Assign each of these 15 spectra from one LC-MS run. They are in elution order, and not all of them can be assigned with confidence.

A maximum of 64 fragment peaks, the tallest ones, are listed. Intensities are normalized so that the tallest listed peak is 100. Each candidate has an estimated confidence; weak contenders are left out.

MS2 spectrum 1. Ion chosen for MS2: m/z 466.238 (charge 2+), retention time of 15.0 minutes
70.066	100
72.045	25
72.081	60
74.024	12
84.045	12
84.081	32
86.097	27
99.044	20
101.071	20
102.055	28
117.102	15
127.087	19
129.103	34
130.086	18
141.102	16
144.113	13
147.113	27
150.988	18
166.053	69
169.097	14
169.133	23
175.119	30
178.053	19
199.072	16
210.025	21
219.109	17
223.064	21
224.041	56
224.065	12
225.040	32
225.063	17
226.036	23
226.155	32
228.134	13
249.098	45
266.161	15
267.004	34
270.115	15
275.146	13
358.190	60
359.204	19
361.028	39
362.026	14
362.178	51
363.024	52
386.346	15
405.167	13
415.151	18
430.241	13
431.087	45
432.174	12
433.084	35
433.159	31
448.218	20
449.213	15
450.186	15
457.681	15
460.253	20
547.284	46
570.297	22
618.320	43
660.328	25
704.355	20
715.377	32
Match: unassigned

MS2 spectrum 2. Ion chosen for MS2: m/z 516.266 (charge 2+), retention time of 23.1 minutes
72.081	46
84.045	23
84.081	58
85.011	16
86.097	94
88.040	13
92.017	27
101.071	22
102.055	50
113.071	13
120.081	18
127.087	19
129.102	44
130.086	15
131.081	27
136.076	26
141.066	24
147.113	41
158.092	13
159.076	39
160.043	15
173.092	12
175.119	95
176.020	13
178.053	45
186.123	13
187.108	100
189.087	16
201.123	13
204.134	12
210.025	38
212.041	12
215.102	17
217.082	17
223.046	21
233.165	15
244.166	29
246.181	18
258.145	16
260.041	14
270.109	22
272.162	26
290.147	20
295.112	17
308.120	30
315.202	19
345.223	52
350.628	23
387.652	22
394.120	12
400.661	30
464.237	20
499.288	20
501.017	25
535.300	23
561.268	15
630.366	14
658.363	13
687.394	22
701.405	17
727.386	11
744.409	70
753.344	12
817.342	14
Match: ASEGGGGK(+43.01)GIR (90%)
Annotated peaks: y1 (175.12); imm(L/I) (86.10); y8 (744.41); y3 (345.22); imm(E) (102.06); b2 (159.08); a2 (131.08); b2-H2O (141.07); imm(E-H2O) (84.05); b3-H2O (270.11); y7 (687.39); y6 (630.37); y1-NH3 (158.09); y8-NH3 (727.39)

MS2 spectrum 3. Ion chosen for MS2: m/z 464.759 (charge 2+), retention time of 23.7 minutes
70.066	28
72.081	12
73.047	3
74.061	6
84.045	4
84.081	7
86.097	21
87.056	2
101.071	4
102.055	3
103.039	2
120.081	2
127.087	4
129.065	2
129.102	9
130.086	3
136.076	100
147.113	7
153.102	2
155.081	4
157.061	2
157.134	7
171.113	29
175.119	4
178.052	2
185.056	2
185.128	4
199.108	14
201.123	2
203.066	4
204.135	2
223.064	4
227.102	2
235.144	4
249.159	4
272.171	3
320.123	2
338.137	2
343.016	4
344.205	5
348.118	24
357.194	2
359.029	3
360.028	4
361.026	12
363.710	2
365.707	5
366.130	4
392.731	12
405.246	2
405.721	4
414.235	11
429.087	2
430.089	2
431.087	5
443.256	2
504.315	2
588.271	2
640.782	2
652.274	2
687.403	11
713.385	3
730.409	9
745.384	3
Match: TPPEVSK(+43.01)K (85%)
Annotated peaks: a2 (171.11); imm(P) (70.07); b2 (199.11); imm(V) (72.08); y7^2+ (414.24); y6 (730.41); y1-H2O (129.10); y1 (147.11); imm(K-NH3) (84.08); a1 (74.06); y6^2+ (365.71); y7-NH3^2+ (405.72); imm(E-H2O) (84.05); y1-NH3 (130.09); y6-NH3 (713.39); imm(E) (102.06); y6-NH3^2+ (357.19); y4 (504.32); y3 (405.25)

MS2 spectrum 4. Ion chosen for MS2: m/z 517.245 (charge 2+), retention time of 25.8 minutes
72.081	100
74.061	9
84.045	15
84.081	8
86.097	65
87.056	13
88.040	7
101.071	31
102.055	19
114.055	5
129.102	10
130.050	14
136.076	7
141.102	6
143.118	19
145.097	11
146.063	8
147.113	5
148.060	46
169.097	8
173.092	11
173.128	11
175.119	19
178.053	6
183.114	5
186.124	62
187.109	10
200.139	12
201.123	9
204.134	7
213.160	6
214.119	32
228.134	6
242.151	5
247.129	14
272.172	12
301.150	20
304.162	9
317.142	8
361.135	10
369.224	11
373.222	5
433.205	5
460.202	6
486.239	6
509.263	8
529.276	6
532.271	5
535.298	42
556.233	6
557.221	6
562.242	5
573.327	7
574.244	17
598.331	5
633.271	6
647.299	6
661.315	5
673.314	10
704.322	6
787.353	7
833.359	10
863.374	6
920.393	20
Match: ISE(+57.02)DVEER (40%); else ISED(+57.02)VEER (35%)
The fragments leave the site open.
Annotated peaks, taking the likeliest candidate: imm(V) (72.08); imm(L/I) (86.10); y7 (920.39); imm(E) (102.06); y1 (175.12); imm(E-H2O) (84.05); a2 (173.13); y6 (833.36); y2 (304.16); b2 (201.12); imm(D) (88.04); y5 (647.30); y4 (532.27); y3 (433.21); b2-H2O (183.11)

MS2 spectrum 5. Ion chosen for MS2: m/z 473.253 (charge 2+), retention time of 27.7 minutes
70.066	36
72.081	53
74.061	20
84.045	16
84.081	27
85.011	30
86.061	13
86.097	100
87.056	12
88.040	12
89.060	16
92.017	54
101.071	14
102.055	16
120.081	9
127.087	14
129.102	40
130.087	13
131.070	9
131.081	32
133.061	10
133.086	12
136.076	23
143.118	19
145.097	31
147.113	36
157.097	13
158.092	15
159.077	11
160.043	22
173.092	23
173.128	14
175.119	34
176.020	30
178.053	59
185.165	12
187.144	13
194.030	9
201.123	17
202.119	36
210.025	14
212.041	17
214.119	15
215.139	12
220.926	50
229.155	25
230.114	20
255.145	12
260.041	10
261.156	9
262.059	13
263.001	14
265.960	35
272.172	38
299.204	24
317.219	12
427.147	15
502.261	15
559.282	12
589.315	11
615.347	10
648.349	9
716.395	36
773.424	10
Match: no peptide assigned

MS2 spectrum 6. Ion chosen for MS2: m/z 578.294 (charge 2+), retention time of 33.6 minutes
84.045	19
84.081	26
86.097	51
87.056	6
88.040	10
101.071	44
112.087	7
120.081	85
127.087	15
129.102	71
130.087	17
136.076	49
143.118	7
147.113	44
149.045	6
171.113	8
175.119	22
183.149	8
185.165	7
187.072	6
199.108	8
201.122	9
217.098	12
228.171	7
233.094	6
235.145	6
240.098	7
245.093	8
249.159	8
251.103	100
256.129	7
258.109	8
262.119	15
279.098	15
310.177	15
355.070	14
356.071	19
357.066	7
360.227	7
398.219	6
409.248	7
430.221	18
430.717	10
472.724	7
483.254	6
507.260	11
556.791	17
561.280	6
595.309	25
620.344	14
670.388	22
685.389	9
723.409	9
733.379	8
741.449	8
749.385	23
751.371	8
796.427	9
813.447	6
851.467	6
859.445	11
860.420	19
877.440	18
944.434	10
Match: not identified

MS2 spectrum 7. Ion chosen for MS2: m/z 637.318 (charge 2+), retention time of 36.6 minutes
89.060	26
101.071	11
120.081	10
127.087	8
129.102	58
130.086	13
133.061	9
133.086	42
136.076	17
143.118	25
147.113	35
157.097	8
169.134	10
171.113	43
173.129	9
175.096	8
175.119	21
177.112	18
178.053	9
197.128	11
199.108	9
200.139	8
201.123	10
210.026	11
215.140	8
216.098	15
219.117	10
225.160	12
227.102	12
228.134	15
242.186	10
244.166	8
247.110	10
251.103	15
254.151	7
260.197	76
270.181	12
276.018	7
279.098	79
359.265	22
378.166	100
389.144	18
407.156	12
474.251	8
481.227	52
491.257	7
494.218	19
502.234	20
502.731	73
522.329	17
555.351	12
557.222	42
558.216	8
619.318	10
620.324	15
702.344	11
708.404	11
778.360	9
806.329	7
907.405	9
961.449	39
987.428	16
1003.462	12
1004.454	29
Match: GLVPEDDTK(+43.01)EK (75%)
Annotated peaks: y8^2+ (502.73); y1-H2O (129.10); b2 (171.11); y1 (147.11); y8 (1004.45); a2 (143.12); y8-NH3^2+ (494.22); y8-NH3 (987.43); y1-NH3 (130.09); b3 (270.18); a3 (242.19); y6 (778.36); y7 (907.41)

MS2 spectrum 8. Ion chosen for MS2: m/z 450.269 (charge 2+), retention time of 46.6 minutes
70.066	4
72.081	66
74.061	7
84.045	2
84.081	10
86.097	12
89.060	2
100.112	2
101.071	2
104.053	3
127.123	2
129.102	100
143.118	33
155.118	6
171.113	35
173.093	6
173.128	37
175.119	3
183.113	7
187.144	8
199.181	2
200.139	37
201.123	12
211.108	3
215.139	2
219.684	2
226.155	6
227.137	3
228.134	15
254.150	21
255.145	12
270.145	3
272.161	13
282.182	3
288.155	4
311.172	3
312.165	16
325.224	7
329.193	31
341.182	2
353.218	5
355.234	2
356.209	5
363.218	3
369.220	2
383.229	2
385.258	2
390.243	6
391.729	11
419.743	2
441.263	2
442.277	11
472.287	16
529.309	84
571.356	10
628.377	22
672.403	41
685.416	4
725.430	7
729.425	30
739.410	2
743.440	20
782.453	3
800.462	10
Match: (+43.01)-LLSTLGPR (70%); else (+43.01)-LLTSLGPR (20%)
The peaks leave doubt about the order of one residue pair.
Annotated peaks, taking the likeliest candidate: a1 (129.10); y3 (329.19); b6 (628.38); internal-TLG-H2O (254.15); y7 (743.44); y3-NH3 (312.17); internal-TLG (272.16); y2-NH3 (255.15); imm(L/I) (86.10); y4 (442.28); b5 (571.36); b7 (725.43); imm(T) (74.06); imm(P) (70.07); y1 (175.12); y7-H2O^2+ (363.22); parent-H2O^2+ (441.26)

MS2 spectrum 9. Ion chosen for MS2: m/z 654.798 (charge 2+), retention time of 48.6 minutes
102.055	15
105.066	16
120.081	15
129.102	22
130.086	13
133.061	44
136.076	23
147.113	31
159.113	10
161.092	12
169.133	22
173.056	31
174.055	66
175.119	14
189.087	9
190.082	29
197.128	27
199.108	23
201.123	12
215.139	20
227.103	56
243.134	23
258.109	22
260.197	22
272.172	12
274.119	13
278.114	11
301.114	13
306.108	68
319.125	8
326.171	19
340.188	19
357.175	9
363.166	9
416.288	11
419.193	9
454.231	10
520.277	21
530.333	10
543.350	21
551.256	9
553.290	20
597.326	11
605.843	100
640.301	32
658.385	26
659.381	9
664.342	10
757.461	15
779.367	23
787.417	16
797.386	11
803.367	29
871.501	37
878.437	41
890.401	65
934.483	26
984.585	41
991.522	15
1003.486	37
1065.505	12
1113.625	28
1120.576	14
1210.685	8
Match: SW(+31.99)LSYSYQSR (90%)
Annotated peaks: b2 (306.11); y7 (890.40); y8 (1003.49); y5 (640.30); y6 (803.37); imm(Y) (136.08); y1 (175.12); a2 (278.11); b3 (419.19)

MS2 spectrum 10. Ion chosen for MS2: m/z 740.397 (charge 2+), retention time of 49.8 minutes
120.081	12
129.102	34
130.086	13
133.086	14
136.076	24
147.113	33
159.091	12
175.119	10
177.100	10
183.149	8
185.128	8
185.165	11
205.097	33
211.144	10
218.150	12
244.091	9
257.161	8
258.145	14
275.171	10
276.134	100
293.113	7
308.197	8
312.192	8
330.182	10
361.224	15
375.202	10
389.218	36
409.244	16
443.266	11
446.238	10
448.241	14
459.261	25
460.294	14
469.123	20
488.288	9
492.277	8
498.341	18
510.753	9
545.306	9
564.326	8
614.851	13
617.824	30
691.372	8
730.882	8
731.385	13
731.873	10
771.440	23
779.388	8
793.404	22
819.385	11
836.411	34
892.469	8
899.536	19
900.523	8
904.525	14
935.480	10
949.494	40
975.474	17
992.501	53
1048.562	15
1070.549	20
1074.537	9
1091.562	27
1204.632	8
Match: GFALVGVGSEASSK(+43.01)K (85%)
Annotated peaks: b3 (276.13); y10 (992.50); b4 (389.22); y1-H2O (129.10); y8 (836.41); y1 (147.11); b2 (205.10); y11 (1091.56); y10-NH3 (975.47); a4 (361.22); a5 (460.29); y1-NH3 (130.09); parent-H2O^2+ (731.39); imm(F) (120.08); y8-NH3 (819.39); a2 (177.10); parent-NH3^2+ (731.87); y9 (935.48); b5 (488.29); b6 (545.31); y11-NH3 (1074.54); internal-AL (185.13); y7 (779.39); y4 (492.28)

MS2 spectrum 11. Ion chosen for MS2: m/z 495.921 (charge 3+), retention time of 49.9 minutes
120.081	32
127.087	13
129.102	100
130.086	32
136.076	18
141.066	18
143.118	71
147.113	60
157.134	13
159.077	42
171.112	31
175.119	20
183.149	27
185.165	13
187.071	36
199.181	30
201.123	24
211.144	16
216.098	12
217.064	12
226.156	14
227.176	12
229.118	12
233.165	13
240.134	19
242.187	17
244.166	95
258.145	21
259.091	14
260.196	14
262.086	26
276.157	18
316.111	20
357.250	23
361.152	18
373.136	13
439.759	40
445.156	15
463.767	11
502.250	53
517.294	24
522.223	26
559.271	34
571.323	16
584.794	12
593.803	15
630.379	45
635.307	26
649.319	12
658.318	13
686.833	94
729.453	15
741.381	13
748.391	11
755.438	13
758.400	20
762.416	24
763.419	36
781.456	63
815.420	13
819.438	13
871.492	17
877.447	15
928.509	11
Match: IGEEE(+57.02)IQKPEEK (30%); else IGEE(+57.02)EIQKPEEK (30%); else IGE(+57.02)EEIQKPEEK (5%)
The fragments leave the site open.
Annotated peaks, taking the likeliest candidate: y1-H2O (129.10); y11^2+ (686.83); a2 (143.12); y1 (147.11); y4 (502.25); y1-NH3 (130.09); b2 (171.11); y2-H2O (258.15); internal-GEE (316.11); y6 (758.40); y2 (276.16); y7 (871.49); y9^2+ (593.80); internal-EEE(+57.02) (445.16); y10^2+ (658.32); y6-NH3 (741.38); y9-H2O^2+ (584.79); y10-H2O^2+ (649.32)

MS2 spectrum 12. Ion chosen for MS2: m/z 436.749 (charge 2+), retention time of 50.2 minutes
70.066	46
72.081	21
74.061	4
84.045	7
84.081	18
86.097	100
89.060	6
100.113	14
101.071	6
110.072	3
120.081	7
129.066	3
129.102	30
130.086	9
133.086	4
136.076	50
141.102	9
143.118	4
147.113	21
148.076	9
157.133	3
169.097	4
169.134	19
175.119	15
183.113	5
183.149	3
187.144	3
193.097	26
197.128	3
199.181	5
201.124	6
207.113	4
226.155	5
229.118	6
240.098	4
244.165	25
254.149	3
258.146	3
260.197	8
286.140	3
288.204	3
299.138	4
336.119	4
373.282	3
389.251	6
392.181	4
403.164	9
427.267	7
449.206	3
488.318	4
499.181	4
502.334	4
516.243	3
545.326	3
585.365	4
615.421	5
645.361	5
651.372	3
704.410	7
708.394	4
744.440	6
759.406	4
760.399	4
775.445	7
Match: (+43.01)-LMDLLPK (65%)
Annotated peaks: imm(L/I) (86.10); imm(P) (70.07); a1 (129.10); y2 (244.17); y1 (147.11); imm(K-NH3) (84.08); y1-NH3 (130.09); b3 (403.16); y2-H2O (226.16); y5 (585.37); b4 (516.24)

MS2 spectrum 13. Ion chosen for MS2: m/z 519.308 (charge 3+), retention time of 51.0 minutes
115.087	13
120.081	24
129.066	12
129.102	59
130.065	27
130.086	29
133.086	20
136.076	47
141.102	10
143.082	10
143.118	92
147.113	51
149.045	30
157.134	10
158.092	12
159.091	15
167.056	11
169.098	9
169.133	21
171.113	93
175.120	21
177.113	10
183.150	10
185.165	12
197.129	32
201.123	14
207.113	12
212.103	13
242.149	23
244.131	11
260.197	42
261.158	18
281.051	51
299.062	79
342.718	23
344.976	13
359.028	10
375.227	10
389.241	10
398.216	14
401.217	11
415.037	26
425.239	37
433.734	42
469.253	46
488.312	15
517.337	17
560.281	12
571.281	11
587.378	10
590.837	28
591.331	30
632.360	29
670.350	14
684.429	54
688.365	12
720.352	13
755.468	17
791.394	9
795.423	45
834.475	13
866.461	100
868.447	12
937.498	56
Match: TK(+43.01)QSTVLAPVIDLK (70%); else (+43.01)-TKQSTVLAPVIDLK (15%)
The fragments leave the site open.
Annotated peaks, taking the likeliest candidate: y1-H2O (129.10); y6 (684.43); y1 (147.11); y2 (260.20); y1-NH3 (130.09); y6^2+ (342.72); y7 (755.47); y4 (488.31); b6-H2O (670.35); b6 (688.37); b5-H2O (571.28); b3 (401.22); y5 (587.38); y3 (375.23)

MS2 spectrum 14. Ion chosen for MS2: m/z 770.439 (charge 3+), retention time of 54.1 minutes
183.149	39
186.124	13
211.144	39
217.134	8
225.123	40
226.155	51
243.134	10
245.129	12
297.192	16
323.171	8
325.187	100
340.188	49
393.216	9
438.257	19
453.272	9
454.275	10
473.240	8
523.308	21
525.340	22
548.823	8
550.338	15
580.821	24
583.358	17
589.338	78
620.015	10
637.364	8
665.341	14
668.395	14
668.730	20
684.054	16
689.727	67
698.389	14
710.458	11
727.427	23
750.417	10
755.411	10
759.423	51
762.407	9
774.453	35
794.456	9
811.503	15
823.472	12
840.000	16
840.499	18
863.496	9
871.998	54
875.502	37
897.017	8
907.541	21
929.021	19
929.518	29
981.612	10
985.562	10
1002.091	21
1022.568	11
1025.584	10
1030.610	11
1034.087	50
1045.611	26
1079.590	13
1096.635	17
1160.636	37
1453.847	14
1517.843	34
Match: (+43.01)-SLPLNPKPFLNGLTGKPVM(+15.99)VK (25%); else SLPLNPK(+43.01)PFLNGLTGKPVM(+15.99)VK (10%)
The fragments leave the site open.
Annotated peaks, taking the likeliest candidate: internal-PLN (325.19); y5 (589.34); b14-H2O^2+ (759.42); y8 (875.50); y7 (774.45); b14-H2O (1517.84); y10 (1045.61); y5-CH4SO (525.34); y10^2+ (523.31); y8^2+ (438.26); internal-PKPFL (583.36); y8-CH4SO (811.50); internal-PLNPK (550.34); y7-CH4SO (710.46); y10-CH4SO (981.61); y14-NH3^2+ (750.42); b4 (454.28); y3 (393.22); b3-H2O (323.17)

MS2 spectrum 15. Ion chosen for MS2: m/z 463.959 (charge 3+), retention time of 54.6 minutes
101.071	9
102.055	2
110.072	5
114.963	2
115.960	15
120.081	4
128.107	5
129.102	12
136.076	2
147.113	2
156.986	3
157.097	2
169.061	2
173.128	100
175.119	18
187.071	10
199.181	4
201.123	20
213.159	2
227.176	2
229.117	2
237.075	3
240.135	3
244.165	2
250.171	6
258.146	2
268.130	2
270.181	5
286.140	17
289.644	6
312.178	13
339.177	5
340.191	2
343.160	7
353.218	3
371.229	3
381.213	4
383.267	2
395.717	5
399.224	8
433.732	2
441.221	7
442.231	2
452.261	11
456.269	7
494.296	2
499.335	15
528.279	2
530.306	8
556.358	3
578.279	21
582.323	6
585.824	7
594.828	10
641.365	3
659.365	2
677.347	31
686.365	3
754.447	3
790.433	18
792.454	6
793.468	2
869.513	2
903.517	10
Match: KGPE(+57.02)LPLVPVKR (40%)
Annotated peaks: y1 (175.12); y4 (499.34); b7 (792.45); y4^2+ (250.17); b5 (582.32); b6^2+ (340.19)

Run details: The biological material was derived from Homo sapiens. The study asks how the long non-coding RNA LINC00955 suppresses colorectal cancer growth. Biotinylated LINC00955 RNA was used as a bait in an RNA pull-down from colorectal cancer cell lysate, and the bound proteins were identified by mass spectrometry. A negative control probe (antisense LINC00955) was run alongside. Protease: trypsin. The spectra come from Q Exactive HF, and fragmentation was by HCD.